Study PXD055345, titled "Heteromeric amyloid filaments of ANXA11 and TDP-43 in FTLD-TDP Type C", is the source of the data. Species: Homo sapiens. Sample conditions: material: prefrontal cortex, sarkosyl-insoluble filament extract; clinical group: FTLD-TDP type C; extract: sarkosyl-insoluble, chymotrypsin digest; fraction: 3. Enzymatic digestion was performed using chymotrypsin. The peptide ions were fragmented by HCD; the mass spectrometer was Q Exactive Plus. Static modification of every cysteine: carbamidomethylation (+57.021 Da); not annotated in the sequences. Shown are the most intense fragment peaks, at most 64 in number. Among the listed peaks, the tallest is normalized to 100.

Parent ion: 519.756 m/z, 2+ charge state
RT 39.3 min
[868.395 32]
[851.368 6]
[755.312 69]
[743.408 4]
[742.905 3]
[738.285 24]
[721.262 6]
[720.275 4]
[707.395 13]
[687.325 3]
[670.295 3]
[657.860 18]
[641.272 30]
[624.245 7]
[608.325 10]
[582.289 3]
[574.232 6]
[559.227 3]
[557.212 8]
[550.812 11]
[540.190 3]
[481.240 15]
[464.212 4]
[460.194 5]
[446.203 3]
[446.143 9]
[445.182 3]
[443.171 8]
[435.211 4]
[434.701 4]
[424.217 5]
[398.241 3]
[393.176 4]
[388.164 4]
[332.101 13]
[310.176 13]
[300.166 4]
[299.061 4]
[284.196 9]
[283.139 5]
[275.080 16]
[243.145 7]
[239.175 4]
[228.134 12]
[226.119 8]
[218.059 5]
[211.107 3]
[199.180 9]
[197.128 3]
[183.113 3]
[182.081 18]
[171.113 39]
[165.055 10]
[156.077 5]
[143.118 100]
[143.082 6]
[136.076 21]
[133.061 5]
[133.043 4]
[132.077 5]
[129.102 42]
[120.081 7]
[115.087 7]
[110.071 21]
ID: GLINCGNKY (0.99)
Mods: only the fixed ones | Molecular formula: C44H71N13O14S | Theoretical neutral mass: 1037.4964 Da | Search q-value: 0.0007 | Source protein: Fascin (FSCN1, Q16658) | Location: 15-23 | Taxon: Homo sapiens | Neutral mass: 1037.497 Da | Residues the ladder does not order: G1-L2
Fragment assignments:
[868.395 32] y7
[851.368 6] y7-NH3
[755.312 69] y6
[743.408 4] n/a
[742.905 3] n/a
[738.285 24] y6-NH3
[721.262 6] n/a
[720.275 4] n/a
[707.395 13] n/a
[687.325 3] n/a
[670.295 3] n/a
[657.860 18] n/a
[641.272 30] y5
[624.245 7] y5-NH3
[608.325 10] n/a
[582.289 3] n/a
[574.232 6] n/a
[559.227 3] n/a
[557.212 8] n/a
[550.812 11] n/a
[540.190 3] n/a
[481.240 15] y4
[464.212 4] y4-NH3
[460.194 5] int CGNK
[446.203 3] n/a
[446.143 9] int NCGN
[445.182 3] int INCG
[443.171 8] n/a
[435.211 4] n/a
[434.701 4] y7^2
[424.217 5] y3
[398.241 3] b4
[393.176 4] n/a
[388.164 4] int INC
[332.101 13] int NCG
[310.176 13] y2
[300.166 4] int GNK
[299.061 4] n/a
[284.196 9] b3
[283.139 5] n/a
[275.080 16] int NC
[243.145 7] int NK
[239.175 4] n/a
[228.134 12] int IN
[226.119 8] n/a
[218.059 5] int CG
[211.107 3] n/a
[199.180 9] n/a
[197.128 3] n/a
[183.113 3] n/a
[182.081 18] y1
[171.113 39] b2
[165.055 10] n/a
[156.077 5] n/a
[143.118 100] a2
[143.082 6] n/a
[136.076 21] imm Y
[133.061 5] n/a
[133.043 4] imm C(cam)
[132.077 5] n/a
[129.102 42] n/a
[120.081 7] n/a
[115.087 7] n/a
[110.071 21] n/a